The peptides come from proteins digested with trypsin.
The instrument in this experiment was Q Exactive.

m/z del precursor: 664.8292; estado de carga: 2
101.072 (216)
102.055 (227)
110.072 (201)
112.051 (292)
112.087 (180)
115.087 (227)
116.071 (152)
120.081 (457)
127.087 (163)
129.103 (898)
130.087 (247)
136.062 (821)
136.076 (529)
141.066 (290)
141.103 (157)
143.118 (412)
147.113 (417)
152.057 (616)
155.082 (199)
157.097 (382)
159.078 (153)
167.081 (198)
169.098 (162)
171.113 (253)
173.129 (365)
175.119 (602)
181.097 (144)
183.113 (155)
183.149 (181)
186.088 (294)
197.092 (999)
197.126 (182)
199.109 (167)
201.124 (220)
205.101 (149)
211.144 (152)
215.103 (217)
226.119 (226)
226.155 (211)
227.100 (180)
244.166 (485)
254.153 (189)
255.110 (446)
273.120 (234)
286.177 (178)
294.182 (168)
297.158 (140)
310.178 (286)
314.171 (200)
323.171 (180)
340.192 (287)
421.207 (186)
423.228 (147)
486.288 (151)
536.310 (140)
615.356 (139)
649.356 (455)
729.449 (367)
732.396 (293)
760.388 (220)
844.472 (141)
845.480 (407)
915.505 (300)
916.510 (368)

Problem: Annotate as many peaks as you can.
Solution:
- 147.113: y1
- 310.178: y2
- 649.356: y5
- 186.088: b3
- 273.120: b4
- 129.103: y1-H2O
- 130.087: y1-NH3
- 421.207: y3-H2O
- 732.396: y6-H3PO4
- 845.480: y7-H3PO4
- 255.110: b4-H2O
- 102.055: Imm-E
- 136.076: Imm-Y

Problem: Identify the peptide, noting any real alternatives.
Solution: GGASILT[Phospho]PLEYK - almost certain, 99%

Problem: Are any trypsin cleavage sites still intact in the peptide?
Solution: Missed cleavages: none.

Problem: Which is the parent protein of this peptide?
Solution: rRNA biogenesis protein RRP5 (NCU06272, Q7SB69), residues 82 to 93.

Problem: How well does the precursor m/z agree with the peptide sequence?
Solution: With a calculated m/z of 664.8285, the error comes to +1.0 ppm.